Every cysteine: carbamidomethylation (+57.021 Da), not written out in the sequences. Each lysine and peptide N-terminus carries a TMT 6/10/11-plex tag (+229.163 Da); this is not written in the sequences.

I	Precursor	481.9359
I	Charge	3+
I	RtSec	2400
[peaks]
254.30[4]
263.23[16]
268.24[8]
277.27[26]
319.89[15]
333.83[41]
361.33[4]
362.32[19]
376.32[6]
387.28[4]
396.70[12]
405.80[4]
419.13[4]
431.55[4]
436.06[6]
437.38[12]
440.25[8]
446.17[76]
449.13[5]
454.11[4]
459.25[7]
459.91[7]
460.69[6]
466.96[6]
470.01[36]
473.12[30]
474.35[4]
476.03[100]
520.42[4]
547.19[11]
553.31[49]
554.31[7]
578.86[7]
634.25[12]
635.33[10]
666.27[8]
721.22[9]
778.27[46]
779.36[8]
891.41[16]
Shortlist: {"HSVIGSSCVIR": "99%"}
Molecular formula: C58[13C]4H107N18[15N]O18S; Share of listed intensity explained: 75%; From protein: Translation initiation factor eIF2B subunit gamma (Eif2b3, B1AUN2); Precursor neutral mass: 1442.786 Da
Assigned peaks:
476.03 parent-H2O³⁺
446.17 y8²⁺
553.31 b3
778.27 y7
333.83 b4²⁺
277.27 b3²⁺
362.32 b5²⁺
891.41 y8
634.25 y5
396.70 b6-H2O²⁺
437.38 y8-H2O²⁺
547.19 y4
721.22 y6
666.27 b4
779.36 y7 isotope
440.25 b7-H2O²⁺
578.86 b9²⁺
554.31 b3 isotope
436.06 b2-H2O
449.13 b7²⁺
387.28 y3
405.80 b6²⁺
454.11 b2
361.33 y6²⁺

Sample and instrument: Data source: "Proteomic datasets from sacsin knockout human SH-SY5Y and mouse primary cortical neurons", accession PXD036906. The sample derives from Mus musculus. Cleavage enzyme: trypsin. Fragmentation type: CID. Fragment masses are of low resolution, good to about 0.5 m/z.